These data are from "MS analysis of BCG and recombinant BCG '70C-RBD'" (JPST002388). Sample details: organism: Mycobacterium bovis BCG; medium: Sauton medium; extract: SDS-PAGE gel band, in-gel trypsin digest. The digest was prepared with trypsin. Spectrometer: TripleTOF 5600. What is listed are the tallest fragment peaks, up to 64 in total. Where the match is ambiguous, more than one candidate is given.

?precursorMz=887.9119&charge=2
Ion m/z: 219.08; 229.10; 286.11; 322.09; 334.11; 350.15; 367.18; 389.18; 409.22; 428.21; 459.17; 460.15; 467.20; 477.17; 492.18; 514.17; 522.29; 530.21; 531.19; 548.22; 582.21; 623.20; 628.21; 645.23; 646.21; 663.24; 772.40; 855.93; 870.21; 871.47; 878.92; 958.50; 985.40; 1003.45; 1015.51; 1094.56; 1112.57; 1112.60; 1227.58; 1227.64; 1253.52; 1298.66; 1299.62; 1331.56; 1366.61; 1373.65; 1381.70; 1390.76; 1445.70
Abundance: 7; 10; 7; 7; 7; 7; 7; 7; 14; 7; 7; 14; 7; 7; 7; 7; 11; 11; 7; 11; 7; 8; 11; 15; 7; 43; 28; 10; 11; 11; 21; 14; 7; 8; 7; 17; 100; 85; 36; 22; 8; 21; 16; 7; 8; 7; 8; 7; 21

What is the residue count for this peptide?
The peptide has 17 residues.

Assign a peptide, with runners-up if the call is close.
NGGTM[Oxidation]ADPGSVSYLFSR
Reliability: 0.99
Not ruled out: none in contention

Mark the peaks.
1112.57	y10
663.24	b7
1227.58	y11
772.40	y6
1445.70	y13
1298.66	y12
1094.56	y10-H2O
645.23	b7-H2O
460.15	b5-NH3
958.50	y8
409.22	y3
871.47	y7
522.29	y4
530.21	b6-H2O
548.22	b6
229.10	b3
1253.52	b13
1366.61	b14
1015.51	y9
219.08	int M[Oxidation]A
334.11	int M[Oxidation]AD
459.17	b5-H2O
477.17	b5
531.19	b6-NH3
646.21	b7-NH3
985.40	b11-H2O